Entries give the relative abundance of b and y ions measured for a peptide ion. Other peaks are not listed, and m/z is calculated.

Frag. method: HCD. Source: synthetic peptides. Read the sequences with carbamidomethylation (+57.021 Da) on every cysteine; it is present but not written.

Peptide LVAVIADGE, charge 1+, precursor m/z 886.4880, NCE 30
148.0604,60 y1
205.0819,40 y2
213.1598,300 b2
284.1969,1000 b3
320.1089,80 y3
383.2653,560 b4
391.1460,70 y4
496.3493,100 b5
504.2300,90 y5
567.3865,30 b6
773.4039,40 y8

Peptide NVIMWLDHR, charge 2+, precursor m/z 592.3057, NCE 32
175.1190,170 y1
214.1186,1000 b2
312.1779,960 y2
327.2027,420 b3
363.6877,70 y5 2+
427.2048,120 y3
429.2080,90 y6 2+
458.2432,50 b4
485.7500,150 y7 2+
535.2842,30 y8 2+
540.2889,240 y4
644.3225,20 b5
726.3682,630 y5
857.4087,960 y6
970.4927,870 y7

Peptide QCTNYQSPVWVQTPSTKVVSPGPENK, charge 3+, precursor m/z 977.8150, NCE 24
261.1557,59 y2
289.0965,353 b2
390.1442,88 b3
487.2511,29 y4
504.1871,88 b4
544.2725,59 y5
641.3253,294 y6
667.2504,118 b5
670.3644,353 y13 2+
720.8883,235 y14 2+
728.3574,177 y7
784.9175,206 y15 2+
795.3090,88 b6
827.4258,59 y8
834.4518,265 y16 2+
882.3411,59 b7
926.4942,59 y9
927.4915,382 y17 2+
977.0256,29 y18 2+
1025.5520,912 y19 2+
1069.0680,1000 y20 2+
1078.4623,59 b9
1133.0973,559 y21 2+
1214.6290,235 y22 2+
1271.6505,147 y23 2+
1322.1743,235 y24 2+
1339.7216,235 y13
1440.7693,59 y14
1568.8279,59 y15

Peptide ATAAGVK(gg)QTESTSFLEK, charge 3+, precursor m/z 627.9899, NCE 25
147.1128,50 y1
173.0921,360 b2
244.1292,80 b3
276.1554,60 y2
315.1663,120 b4
362.6974,10 y6 2+
372.1878,30 b5
389.2395,60 y3
406.2134,10 y7 2+
421.2299,10 b8 2+
471.2562,50 b6
471.7538,20 b9 2+
521.2586,20 y9 2+
536.3079,60 y4
585.2878,20 y10 2+
623.3399,110 y5
706.3568,470 y11 2+
713.3940,40 b7
724.3876,130 y6
747.3652,20 b14 2+
755.8910,150 y12 2+
784.4017,570 y13 2+
811.4196,560 y7
819.9203,610 y14 2+
841.4526,40 b8
855.4388,1000 y15 2+
905.9627,60 y16 2+
940.4622,210 y8
942.5003,20 b9
1041.5099,280 y9
1071.5430,10 b10
1169.5685,140 y10
1411.7063,30 y11

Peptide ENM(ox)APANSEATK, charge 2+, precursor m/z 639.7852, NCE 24
147.1128,20 y1
244.0928,40 b2
248.1605,20 y2
319.1976,20 y3
391.1282,110 b3
409.2061,50 y8 2+
462.1653,100 b4
518.2424,70 y10 2+
535.2722,40 y5
575.2639,40 y11 2+
649.3151,20 y6
720.3522,50 y7
817.4050,1000 y8
888.4421,210 y9
1035.4775,60 y10

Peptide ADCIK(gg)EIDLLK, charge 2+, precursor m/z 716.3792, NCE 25
147.1128,310 y1
187.0713,50 b2
260.1969,170 y2
347.1020,480 b3
373.2809,160 y3
460.1860,110 b4
488.3079,270 y4
543.3319,60 y8 2+
601.3920,170 y5
623.3472,1000 y9 2+
680.8607,210 y10 2+
702.3239,180 b5
730.4345,500 y6
831.3665,110 b6
944.4506,120 b7
972.5724,860 y7
1059.4775,140 b8
1085.6565,230 y8
1172.5616,150 b9
1245.6871,50 y9
1285.6456,240 b10

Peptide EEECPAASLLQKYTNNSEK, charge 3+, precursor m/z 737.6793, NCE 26
147.1128,30 y1
259.0925,30 b2
388.1351,20 b3
492.2433,10 y8 2+
669.3566,30 y11 2+
692.3210,20 y6
712.8726,100 y12 2+
748.3912,90 y13 2+
783.9097,40 y14 2+
832.4361,1000 y15 2+
855.3843,30 y7
912.4515,150 y16 2+
976.9727,120 y17 2+
983.4792,20 y8
1032.9625,10 b18 2+
1111.5378,20 y9
1224.6219,20 y10

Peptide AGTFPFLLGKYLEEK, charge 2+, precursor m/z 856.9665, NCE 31
147.1128,80 y1
230.1135,400 b3
276.1554,160 y2
377.1819,60 b4
405.1980,70 y3
474.2347,20 b5
490.2766,10 y8 2+
518.2820,70 y4
546.8186,40 y9 2+
620.3528,50 y10 2+
621.3031,30 b6
668.8792,1000 y11 2+
681.3454,130 y5
734.3872,40 b7
742.4134,260 y12 2+
792.9373,50 y13 2+
809.4404,70 y6
821.4480,40 y14 2+
847.4713,30 b8
866.4618,460 y7
979.5459,330 y8
1092.6299,210 y9
1195.6510,20 b11
1239.6984,160 y10
1308.7351,30 b12
1336.7511,830 y11
1437.7777,40 b13
1483.8196,20 y12
1566.8203,20 b14

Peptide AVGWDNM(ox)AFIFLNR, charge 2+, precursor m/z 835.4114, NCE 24
171.1128,80 b2
175.1190,100 y1
228.1343,40 b3
289.1619,320 y2
402.2459,400 y3
414.2136,140 b4
529.2405,140 b5
549.3143,1000 y4
628.8082,20 y10 2+
643.2834,20 b6
662.3984,390 y5
721.8479,240 y11 2+
750.3586,650 y12 2+
790.3188,80 b7
799.8928,90 y13 2+
809.4669,350 y6
861.3560,80 b8
880.5040,370 y7
1008.4244,130 b9
1027.5393,150 y8
1121.5084,190 b10
1141.5823,250 y9
1256.6093,550 y10
1268.5769,80 b11
1381.6609,60 b12
1499.7100,80 y12

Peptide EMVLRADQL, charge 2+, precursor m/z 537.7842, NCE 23
132.1019,1000 y1
260.1605,161 y2
261.0904,339 b2
407.7427,107 y7 2+
472.2369,214 b8 2+
602.3256,214 y5
700.3810,143 b6
715.4097,554 y6
814.4781,679 y7
815.4080,196 b7
943.4666,447 b8